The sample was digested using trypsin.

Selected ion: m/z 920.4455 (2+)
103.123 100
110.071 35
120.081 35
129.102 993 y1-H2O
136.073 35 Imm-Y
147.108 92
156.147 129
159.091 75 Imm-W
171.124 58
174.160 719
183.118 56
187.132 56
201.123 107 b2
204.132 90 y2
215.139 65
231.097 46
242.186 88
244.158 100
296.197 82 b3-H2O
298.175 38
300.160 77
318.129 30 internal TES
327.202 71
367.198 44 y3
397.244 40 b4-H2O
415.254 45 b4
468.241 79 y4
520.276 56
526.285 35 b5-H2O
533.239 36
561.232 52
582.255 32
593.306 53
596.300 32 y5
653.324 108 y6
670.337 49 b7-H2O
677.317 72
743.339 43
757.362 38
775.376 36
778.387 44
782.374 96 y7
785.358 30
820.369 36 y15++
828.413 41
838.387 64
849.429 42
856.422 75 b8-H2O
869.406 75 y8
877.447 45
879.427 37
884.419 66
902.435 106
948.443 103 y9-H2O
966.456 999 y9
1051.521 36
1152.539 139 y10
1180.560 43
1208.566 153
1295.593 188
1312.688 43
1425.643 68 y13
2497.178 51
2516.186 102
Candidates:
1. VTITESGWPSQ[+0.9840]GQTYGK [98%]
PTMs: deamidation on Q11
Chemical formula: C81H122N20O29
Precursor error: +4.2 ppm
Intensity explained: 51%
Backbone bonds with an ion: 11 of 16
Order taken from the database: V1-T2, I3-T4, E5-G7, G16-K17